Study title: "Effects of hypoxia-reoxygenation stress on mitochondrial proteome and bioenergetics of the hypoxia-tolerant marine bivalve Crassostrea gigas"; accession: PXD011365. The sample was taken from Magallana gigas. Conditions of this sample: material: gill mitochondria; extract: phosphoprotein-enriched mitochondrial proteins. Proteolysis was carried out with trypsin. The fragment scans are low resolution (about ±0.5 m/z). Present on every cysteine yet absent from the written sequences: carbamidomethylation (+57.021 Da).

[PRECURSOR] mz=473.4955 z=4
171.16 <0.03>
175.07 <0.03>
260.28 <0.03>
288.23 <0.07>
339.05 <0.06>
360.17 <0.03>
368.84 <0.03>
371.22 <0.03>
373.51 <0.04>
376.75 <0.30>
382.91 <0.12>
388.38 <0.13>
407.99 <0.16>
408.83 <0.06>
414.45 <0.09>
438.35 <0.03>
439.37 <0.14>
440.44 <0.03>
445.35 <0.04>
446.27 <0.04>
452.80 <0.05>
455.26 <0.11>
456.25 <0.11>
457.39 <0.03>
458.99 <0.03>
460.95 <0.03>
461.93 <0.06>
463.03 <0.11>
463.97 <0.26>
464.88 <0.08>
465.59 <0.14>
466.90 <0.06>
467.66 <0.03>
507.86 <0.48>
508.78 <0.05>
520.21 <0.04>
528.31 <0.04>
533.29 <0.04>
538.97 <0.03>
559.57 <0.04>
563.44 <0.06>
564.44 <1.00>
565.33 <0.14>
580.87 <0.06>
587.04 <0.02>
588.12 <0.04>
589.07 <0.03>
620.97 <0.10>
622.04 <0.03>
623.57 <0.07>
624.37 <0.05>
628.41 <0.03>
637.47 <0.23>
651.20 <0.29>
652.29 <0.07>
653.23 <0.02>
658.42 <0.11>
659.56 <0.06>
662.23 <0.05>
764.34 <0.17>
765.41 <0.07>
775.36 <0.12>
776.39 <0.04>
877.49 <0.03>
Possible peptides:
1) KFEDMIIAQGADPEKAK [very likely, 90%]
PTMs: none
Elemental formula: C83H135N21O27S
Precursor mass error: -1.5 ppm
Matched intensity: 47%
Measured neutral mass: 1889.953 Da
Stretches of unproven order: K1-D4, A8-K17
Peak labels:
171.16 <0.03> (?)
175.07 <0.03> (?)
260.28 <0.03> (?)
288.23 <0.07> (?)
339.05 <0.06> (?)
360.17 <0.03> (?)
368.84 <0.03> (?)
371.22 <0.03> (?)
373.51 <0.04> (?)
376.75 <0.30> (y11(3+))
382.91 <0.12> (b6(2+))
388.38 <0.13> (?)
407.99 <0.16> (?)
408.83 <0.06> (?)
414.45 <0.09> (y12(3+))
438.35 <0.03> (?)
439.37 <0.14> (b7(2+))
440.44 <0.03> (?)
445.35 <0.04> (?)
446.27 <0.04> (?)
452.80 <0.05> (?)
455.26 <0.11> (?)
456.25 <0.11> (?)
457.39 <0.03> (?)
458.99 <0.03> (?)
460.95 <0.03> (?)
461.93 <0.06> (?)
463.03 <0.11> (?)
463.97 <0.26> (?)
464.88 <0.08> (?)
465.59 <0.14> (?)
466.90 <0.06> (?)
467.66 <0.03> (?)
507.86 <0.48> (y10(2+))
508.78 <0.05> (?)
520.21 <0.04> (b4)
528.31 <0.04> (?)
533.29 <0.04> (?)
538.97 <0.03> (?)
559.57 <0.04> (?)
563.44 <0.06> (?)
564.44 <1.00> (y11(2+))
565.33 <0.14> (?)
580.87 <0.06> (?)
587.04 <0.02> (?)
588.12 <0.04> (?)
589.07 <0.03> (?)
620.97 <0.10> (y12(2+))
622.04 <0.03> (?)
623.57 <0.07> (?)
624.37 <0.05> (?)
628.41 <0.03> (?)
637.47 <0.23> (?)
651.20 <0.29> (b5)
652.29 <0.07> (b5 13C)
653.23 <0.02> (?)
658.42 <0.11> (?)
659.56 <0.06> (?)
662.23 <0.05> (?)
764.34 <0.17> (b6)
765.41 <0.07> (b6 13C)
775.36 <0.12> (?)
776.39 <0.04> (?)
877.49 <0.03> (b7)